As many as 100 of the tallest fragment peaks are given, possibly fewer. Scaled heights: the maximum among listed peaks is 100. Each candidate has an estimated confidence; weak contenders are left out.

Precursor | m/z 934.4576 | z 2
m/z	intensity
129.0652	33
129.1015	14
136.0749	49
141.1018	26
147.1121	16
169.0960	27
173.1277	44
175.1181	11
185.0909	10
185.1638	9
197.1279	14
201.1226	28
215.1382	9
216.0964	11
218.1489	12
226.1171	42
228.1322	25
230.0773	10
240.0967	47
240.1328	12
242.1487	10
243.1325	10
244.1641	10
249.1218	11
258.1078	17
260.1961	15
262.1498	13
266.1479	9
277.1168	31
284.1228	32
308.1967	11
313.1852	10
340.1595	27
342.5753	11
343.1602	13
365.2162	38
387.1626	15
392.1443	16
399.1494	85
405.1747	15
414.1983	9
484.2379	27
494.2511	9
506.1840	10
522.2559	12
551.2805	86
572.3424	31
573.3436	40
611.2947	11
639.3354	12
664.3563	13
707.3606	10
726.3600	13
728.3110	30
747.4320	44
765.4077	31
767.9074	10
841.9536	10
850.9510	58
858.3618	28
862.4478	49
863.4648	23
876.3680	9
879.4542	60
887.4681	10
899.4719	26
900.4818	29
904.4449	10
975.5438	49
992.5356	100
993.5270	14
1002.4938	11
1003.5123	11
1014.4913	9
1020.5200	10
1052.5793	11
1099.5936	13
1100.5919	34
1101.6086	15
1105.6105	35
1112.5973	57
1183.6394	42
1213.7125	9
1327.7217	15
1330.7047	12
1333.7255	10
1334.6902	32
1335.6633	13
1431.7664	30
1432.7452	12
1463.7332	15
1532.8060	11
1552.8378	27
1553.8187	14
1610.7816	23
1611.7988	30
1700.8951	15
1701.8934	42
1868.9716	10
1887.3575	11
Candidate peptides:
1) EQFEDNIINTIGEFAK	99%
PTMs: none | Formula: C83H126N20O29 | Error: +0.4 ppm | From protein: EFR3 (MEDL_44785, A0A8S3TLF2)
Fragment matches: 992.5356 = y_9+, 551.2805 = y_5+, 879.4542 = y_8+, 240.0967 = b_2-H2O+, 365.2162 = y_3+, 1105.6105 = y_10+, 1334.6902 = y_12+, 765.4077 = y_7+, 1611.7988 = y_14+ isotope, 201.1226 = y_2-NH3+, 858.3618 = b_7-H2O+, 1610.7816 = y_14+, 258.1078 = b_2+, 147.1121 = y_1+, 392.1443 = internal FED, 1463.7332 = y_13+, 387.1626 = b_3-H2O+, 405.1747 = b_3+, 129.1015 = y_1-H2O+, 343.1602 = internal DNI, 664.3563 = y_6+, 218.1489 = y_2+, 506.1840 = internal FEDN, 876.3680 = b_7+, 494.2511 = y_4+

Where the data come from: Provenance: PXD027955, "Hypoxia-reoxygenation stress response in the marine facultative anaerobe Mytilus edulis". The biological material was derived from Mytilus edulis. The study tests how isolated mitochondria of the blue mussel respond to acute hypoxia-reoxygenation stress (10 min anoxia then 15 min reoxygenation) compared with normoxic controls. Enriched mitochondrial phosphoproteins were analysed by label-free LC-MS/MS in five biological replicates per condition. Conditions of this sample: material: digestive gland mitochondria; extract: phosphoprotein enrichment; treatment: hypoxia-reoxygenation (10 min anoxia, 15 min reoxygenation). Protease for the digest: trypsin. The mass spectrometer was Q Exactive.